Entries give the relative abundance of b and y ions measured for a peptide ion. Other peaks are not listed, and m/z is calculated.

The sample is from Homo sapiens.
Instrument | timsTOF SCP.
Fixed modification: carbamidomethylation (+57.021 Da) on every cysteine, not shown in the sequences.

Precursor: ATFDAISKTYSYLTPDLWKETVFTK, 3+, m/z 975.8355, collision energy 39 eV
248.16 100 y2
395.23 69 y3
435.19 57 b4
494.30 65 y4
519.78 38 y8^2
576.33 82 y9^2
619.31 74 b6
724.39 29 y6
731.37 26 b13^2
732.89 92 y12^2
852.48 40 y7

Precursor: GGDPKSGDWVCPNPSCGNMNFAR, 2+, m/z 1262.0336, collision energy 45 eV
455.22 31 b5
507.27 71 y4
542.26 59 b6
599.28 60 b7
638.31 41 y5
714.31 67 b8
809.37 100 y7
900.38 24 b9
999.45 45 b10
1153.49 78 y10
1159.48 50 b11

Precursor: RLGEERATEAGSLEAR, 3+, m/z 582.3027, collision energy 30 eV
246.16 43 y2
316.67 43 y6^2
371.20 58 b6^2
375.20 40 y3
406.72 69 b7^2
456.26 53 b4
488.28 55 y4
521.77 58 b9^2
575.31 28 y5
580.80 48 y11^2
585.30 25 b5
585.80 63 b11^2
629.31 56 b12^2
632.34 52 y6
645.33 100 y12^2
685.85 67 b13^2
703.37 39 y7
738.36 45 y14^2
750.38 19 b14^2
785.89 100 b15^2
832.42 42 y8
933.46 21 y9

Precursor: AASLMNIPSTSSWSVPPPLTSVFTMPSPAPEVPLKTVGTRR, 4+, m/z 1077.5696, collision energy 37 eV
343.20 51 b4
474.24 67 b5
588.28 27 b6
676.90 43 y12^2
701.37 100 b7
804.47 33 y15^2
852.99 39 y16^2
885.45 14 b9
918.51 23 y17^2
930.58 12 y8
1027.64 6 y9
1186.14 38 y22^2
1481.32 20 y28^2
1532.74 14 b15